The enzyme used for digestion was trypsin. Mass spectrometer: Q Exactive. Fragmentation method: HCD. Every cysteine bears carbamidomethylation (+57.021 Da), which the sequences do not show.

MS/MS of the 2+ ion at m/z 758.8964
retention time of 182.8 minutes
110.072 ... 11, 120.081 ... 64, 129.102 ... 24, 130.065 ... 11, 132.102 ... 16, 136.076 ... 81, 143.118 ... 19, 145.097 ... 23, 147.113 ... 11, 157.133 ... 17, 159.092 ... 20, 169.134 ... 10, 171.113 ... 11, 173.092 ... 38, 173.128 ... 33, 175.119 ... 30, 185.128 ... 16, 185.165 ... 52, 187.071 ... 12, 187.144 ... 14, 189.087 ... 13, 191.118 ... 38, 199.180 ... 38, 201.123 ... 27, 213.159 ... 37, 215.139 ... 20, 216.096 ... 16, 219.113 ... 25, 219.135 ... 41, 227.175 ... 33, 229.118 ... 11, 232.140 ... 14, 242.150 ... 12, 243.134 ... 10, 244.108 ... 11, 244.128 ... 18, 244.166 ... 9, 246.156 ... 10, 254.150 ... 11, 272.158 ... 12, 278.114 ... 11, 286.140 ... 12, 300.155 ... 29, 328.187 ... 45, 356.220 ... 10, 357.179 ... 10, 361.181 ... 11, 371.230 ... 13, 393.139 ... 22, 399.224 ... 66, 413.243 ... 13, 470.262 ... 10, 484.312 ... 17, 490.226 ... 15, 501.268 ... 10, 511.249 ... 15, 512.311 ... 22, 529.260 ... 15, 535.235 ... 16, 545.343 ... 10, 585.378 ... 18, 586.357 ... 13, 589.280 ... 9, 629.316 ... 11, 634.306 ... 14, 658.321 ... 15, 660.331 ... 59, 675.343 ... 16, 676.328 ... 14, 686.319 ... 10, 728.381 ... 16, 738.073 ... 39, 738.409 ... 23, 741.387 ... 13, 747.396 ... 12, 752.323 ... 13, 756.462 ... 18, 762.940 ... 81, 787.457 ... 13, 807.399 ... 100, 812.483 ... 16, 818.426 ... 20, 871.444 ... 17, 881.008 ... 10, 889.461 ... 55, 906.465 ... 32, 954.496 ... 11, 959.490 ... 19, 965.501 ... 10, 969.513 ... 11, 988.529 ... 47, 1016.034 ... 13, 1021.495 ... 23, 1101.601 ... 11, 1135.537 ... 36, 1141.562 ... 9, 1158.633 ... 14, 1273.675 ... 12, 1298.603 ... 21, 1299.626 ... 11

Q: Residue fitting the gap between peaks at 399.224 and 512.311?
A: Taking the difference yields 113.087, in agreement with leucine or isoleucine (L/I), residue mass 113.084.

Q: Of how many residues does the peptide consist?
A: Number of residues: 14.

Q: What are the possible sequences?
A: {"VLDAITDLQNNTSI": "near certain, 99%"}

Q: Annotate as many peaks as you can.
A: 132.102 -> y(1), 219.135 -> y(2), 676.328 -> y(6), 213.159 -> b(2), 328.187 -> b(3), 399.224 -> b(4), 512.311 -> b(5), 728.381 -> b(7), 201.123 -> y(2)-H2O, 658.321 -> y(6)-H2O, 185.165 -> a(2), 371.230 -> a(4), 484.312 -> a(5)